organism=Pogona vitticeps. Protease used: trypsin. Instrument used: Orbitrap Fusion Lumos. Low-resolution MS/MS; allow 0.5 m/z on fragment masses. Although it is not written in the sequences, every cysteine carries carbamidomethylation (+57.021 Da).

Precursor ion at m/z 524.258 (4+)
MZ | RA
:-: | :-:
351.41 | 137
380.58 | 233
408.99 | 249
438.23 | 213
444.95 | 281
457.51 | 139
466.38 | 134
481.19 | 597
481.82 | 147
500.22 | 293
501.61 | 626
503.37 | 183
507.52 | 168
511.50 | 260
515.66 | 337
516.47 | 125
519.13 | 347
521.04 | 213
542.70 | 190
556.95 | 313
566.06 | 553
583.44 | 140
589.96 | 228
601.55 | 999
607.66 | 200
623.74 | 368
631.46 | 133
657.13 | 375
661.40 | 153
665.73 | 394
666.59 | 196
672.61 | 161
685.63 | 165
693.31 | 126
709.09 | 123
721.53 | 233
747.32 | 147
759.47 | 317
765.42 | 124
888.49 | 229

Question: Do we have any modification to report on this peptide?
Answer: No.

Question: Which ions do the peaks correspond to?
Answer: 503.37 -> y_4 | 631.46 -> y_5 +Q | 759.47 -> y_7 +GA | 888.49 -> y_8 +E | 444.95 -> y_8++ | 501.61 -> y_9++ +L | 566.06 -> y_10++ +E | 601.55 -> y_11++ +A | 665.73 -> y_12++ +Q | 709.09 -> y_13++ +S | 765.42 -> b_6 | 661.40 -> b_5-NH3 | 747.32 -> b_6-H2O

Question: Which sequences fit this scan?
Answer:
- QKYEESQAELEGAQKEAR (prob. 99%)

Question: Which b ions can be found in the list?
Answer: b6.

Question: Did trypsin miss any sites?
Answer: 2 skipped, after K2 and K15.

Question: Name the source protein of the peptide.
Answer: Myosin-15 isoform X1 (MYH15, A0ABM5FX89), residues 1458 to 1475.